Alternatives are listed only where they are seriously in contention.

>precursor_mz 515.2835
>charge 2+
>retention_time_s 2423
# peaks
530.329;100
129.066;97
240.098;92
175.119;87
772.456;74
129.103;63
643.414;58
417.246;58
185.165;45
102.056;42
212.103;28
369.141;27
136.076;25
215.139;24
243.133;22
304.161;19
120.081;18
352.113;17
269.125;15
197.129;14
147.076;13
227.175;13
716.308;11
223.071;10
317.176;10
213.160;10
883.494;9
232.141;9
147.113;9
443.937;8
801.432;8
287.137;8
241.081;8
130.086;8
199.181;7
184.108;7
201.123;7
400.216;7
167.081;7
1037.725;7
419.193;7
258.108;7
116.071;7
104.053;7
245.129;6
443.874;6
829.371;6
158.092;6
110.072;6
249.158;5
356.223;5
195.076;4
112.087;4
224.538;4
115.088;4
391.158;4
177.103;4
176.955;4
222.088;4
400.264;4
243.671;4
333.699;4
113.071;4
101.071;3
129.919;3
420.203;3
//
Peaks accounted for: {"175.119": "y1", "304.161": "y2", "417.246": "y3", "530.329": "y4", "643.414": "y5", "772.456": "y6", "258.108": "b2", "158.092": "y1-NH3", "287.137": "y2-NH3", "400.216": "y3-NH3", "883.494": "y7-NH3", "240.098": "b2-H2O", "241.081": "b2-NH3", "369.141": "b3-H2O", "102.056": "a1", "199.181": "IL-CO internal", "215.139": "EI-CO internal", "227.175": "IL internal", "243.133": "EI internal", "101.071": "immonium Q", "112.087": "immonium R-NH3"}
Candidate sequences:
- EQEILLER (prob. 99%)
Modified residues: none
Monoisotopic mass: 1028.5502 Da
Cleavages seen: 6 of 7
Measured neutral mass: 1028.552 Da
Order not fixed by the main ion series: E1-Q2

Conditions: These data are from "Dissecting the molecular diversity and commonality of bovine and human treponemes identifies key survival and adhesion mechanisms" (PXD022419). Proteins were proteolysed with trypsin. The measurements were made on Q Exactive.